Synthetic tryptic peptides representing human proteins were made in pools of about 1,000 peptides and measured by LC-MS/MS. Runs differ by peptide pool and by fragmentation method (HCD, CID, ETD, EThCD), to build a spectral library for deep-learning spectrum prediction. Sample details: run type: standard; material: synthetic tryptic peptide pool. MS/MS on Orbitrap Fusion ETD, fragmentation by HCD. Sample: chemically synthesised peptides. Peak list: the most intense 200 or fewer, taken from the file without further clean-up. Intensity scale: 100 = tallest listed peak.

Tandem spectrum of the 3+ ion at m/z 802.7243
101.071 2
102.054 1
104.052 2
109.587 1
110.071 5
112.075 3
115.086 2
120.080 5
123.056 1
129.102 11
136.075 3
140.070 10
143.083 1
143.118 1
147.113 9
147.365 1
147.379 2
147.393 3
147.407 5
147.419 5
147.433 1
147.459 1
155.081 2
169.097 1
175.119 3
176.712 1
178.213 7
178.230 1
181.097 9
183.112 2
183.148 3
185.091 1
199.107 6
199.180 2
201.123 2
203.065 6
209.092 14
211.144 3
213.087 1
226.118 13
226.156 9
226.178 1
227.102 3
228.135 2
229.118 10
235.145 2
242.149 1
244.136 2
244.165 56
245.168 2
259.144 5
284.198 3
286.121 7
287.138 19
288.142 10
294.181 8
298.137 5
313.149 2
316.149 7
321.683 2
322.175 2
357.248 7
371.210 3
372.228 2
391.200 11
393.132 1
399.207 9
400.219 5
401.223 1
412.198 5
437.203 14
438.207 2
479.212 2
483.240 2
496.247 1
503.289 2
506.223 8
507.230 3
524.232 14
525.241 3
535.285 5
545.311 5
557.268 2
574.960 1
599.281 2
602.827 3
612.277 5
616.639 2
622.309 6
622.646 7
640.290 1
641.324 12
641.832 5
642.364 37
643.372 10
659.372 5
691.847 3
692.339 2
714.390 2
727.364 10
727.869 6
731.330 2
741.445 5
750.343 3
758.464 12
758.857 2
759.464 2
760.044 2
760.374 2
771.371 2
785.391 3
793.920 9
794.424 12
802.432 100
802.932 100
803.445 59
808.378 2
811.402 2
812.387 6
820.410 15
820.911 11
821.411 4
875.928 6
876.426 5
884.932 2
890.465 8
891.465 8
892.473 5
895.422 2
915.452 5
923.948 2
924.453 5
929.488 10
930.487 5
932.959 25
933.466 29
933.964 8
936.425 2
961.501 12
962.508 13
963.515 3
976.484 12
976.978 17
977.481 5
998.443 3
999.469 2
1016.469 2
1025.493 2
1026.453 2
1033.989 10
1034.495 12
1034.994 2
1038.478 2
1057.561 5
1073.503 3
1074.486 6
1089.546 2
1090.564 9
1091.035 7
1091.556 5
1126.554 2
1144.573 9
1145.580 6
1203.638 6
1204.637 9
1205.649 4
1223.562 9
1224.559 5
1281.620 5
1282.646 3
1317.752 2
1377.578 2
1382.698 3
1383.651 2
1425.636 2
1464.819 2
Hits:
#1 EPLDSPQWATHSQGMVPGMLPK 99%
Modified residues: none
Calculated mass: 2405.1508 Da
Precursor mass error: +0.1 ppm
Explained intensity: 47%
Backbone bonds with an ion: 17 of 21
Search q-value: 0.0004
Order not shown by the fragments: E1-P2, P6-Q7, G14-M15, G18-M19
Identified fragments:
- Q immonium, 101.07
- a1, 102.05
- M immonium, 104.05
- H immonium, 110.07
- y1-H2O, 129.10
- y1, 147.11
- int PG, 155.08
- int PL-CO, 183.15
- int SP, 185.09
- a2, 199.11
- int LD-CO, 201.12
- int DS, 203.07
- b2-H2O, 209.09
- int PL, 211.14
- int PQ, 226.12
- y2-H2O, 226.16
- b2, 227.10
- int LD, 229.12
- y2, 244.17
- y2 isotope, 245.17
- int PGM, 286.12
- int GMV, 288.14
- int LDS-H2O, 298.14
- int SPQ, 313.15
- int LDS, 316.15
- y6 2+, 321.68
- b3-H2O, 322.18
- y3, 357.25
- y7 2+, 371.21
- int PGML, 399.21
- int PQW, 412.20
- b4-H2O, 437.20
- b4-H2O isotope, 438.21
- int PQWA, 483.24
- b5-H2O, 524.23
- b5-H2O isotope, 525.24
- y5, 545.31
- y12 2+, 641.32
- y12 2+ isotope, 641.83
- y6, 642.36
- y6 isotope, 643.37
- y13 2+, 691.85
- y13 2+ isotope, 692.34
- y14 2+, 727.36
- y14 2+ isotope, 727.87
- y7, 741.45
- b7-NH3, 750.34
- b14-H2O 2+, 758.86
- y15-H2O 2+, 811.40
- y15 2+, 820.41
- y15 2+ isotope, 820.91
- y15 2+ 2nd isotope, 821.41
- y16-NH3 2+, 875.93
- y16-NH3 2+ isotope, 876.43
- y17-H2O 2+, 923.95
- y17-NH3 2+, 924.45
- y9, 929.49
- y9 isotope, 930.49
- y17 2+, 932.96
- y17 2+ isotope, 933.47
- y17 2+ 2nd isotope, 933.96
- b8-NH3, 936.43
- y18 2+, 976.48
- y18 2+ isotope, 976.98
- y18 2+ 2nd isotope, 977.48
- b19-H2O 2+, 1016.47
- y19 2+, 1033.99
- y19 2+ isotope, 1034.50
- y19 2+ 2nd isotope, 1034.99
- y10, 1057.56
- b20-NH3 2+, 1073.50
- y11-H2O, 1126.55
- y11, 1144.57
- y11 isotope, 1145.58
- y12, 1281.62
- y13, 1382.70